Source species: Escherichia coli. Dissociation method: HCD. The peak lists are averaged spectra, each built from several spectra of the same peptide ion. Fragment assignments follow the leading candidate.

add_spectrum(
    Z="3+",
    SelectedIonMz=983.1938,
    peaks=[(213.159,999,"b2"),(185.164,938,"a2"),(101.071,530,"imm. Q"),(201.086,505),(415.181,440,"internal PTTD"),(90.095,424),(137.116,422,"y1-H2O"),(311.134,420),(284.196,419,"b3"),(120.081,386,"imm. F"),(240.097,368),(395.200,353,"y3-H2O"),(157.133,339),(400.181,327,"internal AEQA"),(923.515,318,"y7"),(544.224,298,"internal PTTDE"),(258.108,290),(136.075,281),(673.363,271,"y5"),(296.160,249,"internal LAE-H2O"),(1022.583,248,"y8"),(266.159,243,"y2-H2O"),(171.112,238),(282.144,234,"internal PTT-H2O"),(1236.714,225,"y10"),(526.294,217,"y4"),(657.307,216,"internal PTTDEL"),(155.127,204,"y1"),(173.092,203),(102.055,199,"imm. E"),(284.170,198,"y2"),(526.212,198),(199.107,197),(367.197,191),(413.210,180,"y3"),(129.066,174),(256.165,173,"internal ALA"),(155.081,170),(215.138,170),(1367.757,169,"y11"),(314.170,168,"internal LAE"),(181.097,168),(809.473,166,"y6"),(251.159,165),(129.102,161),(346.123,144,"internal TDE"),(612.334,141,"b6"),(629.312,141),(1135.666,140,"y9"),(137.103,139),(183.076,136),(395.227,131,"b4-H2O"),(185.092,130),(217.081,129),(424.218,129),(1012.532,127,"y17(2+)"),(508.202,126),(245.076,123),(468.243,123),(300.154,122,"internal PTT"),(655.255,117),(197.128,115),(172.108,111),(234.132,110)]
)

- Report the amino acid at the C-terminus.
  Lysine (K)

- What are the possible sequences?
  {"VLAEQALAQPTTDELMTLVNK[+8.0142]FIEEK[+8.0142]": 0.99}

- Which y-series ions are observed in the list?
  y1, y2, y3, y4, y5, y6, y7, y8, y9, y10, y11 and y17.

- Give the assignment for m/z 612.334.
  m/z 612.334 = b6; the first 6 residues (VLAEQA), charge 1+.

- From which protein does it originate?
  Phosphoenolpyruvate-protein phosphotransferase (ptsI, P08839), residues 547 to 572.